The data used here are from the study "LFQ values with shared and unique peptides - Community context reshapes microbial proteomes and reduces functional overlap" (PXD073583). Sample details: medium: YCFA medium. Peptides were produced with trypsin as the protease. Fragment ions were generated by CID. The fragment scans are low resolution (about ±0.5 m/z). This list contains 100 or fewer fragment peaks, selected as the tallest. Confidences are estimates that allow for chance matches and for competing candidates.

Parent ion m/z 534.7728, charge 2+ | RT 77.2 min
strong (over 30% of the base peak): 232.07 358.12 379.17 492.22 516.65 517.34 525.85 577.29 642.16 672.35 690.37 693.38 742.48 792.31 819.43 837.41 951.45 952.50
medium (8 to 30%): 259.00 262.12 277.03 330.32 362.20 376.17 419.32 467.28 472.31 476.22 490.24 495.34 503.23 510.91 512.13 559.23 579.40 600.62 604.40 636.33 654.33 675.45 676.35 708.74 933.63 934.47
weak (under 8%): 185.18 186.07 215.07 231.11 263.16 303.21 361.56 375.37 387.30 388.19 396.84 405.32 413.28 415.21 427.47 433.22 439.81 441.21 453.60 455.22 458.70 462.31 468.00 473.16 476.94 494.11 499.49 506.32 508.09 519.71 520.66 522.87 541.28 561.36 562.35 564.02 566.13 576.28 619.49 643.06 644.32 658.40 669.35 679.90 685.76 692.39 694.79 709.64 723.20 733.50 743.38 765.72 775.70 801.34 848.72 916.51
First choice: EFVGGSIFNV
Chance of being right: 99%
Chemical formula: C50H73N11O15
Calculated monoisotopic mass: 1067.5288 Da
Mass error: +2.1 ppm
Matched intensity: 58%
Bonds covered: 8 of 9
Protein: Uridine kinase (SAMN02745229_01534, A0A1M5YJ35)
Position in protein: 543-552
Neutral mass: 1067.531 Da
Order not fixed by the main ion series: E1-F2
Peak labels: {"232.07": "y2", "379.17": "y3", "492.22": "y4", "579.40": "y5", "636.33": "y6", "693.38": "y7", "792.31": "y8", "277.03": "b2", "376.17": "b3", "433.22": "b4", "490.24": "b5", "577.29": "b6", "690.37": "b7", "837.41": "b8", "951.45": "b9", "215.07": "y2-NH3", "362.20": "y3-NH3", "561.36": "y5-H2O", "676.35": "y7-NH3", "259.00": "b2-H2O", "358.12": "b3-H2O", "415.21": "b4-H2O", "559.23": "b6-H2O", "672.35": "b7-H2O", "819.43": "b8-H2O", "934.47": "b9-NH3", "525.85": "prec-H2O^2", "952.50": "b9 iso1"}